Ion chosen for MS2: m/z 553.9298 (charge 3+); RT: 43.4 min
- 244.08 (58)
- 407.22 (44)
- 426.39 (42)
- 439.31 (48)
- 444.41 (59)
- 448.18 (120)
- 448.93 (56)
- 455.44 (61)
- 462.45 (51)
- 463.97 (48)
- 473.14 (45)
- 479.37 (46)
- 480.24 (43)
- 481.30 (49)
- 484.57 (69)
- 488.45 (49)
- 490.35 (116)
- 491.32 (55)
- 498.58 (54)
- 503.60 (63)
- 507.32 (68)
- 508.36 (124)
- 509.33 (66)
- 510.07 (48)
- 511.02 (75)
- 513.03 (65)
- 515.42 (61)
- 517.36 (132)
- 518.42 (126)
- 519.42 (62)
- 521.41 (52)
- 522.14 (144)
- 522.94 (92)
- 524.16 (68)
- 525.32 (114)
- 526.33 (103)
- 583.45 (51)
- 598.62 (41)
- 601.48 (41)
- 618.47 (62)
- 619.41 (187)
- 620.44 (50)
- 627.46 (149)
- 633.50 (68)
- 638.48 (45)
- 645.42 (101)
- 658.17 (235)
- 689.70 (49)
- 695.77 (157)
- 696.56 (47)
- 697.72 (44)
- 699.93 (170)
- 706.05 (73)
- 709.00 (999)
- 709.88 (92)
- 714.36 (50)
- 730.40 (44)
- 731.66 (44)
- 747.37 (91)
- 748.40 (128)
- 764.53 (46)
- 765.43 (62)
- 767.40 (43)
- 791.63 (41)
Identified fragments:
| m/z | ion |
|---|---|
| 490.35 | y4 |
| 619.41 | y5 +E |
| 748.40 | y6 +E |
| 709.00 | y11++ |
| 244.08 | b2 +DQ |
| 407.22 | b3 +Y |
| 765.43 | b6 +KTE |
| 699.93 | y11-H2O++ |
| 517.36 | b4-H2O |
| 747.37 | b6-H2O |
| 627.46 | y10++ or b10-H2O++ |
| 620.44 | y5 13C |
Best hit: DQYKTEFEETIEK [99%]
Modifications: none
Formula: C73H110N16O28
Calculated mass: 1658.7675 Da
Precursor error: +0.0 ppm
Intensity explained: 38%
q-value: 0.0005
Protein match: Trichohyalin-plectin-homology domain-containing protein (TCDM_09813, V5B8Z3)
Protein positions: 271-283
Precursor neutral mass: 1658.768 Da

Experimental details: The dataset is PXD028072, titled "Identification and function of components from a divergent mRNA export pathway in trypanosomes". Derived from Trypanosoma cruzi Dm28c. Sample conditions: strain: Dm28c; genotype: wild type. The digest was prepared with trypsin. Data acquired on LTQ Orbitrap XL ETD. Fragment m/z values are accurate only to about 0.5.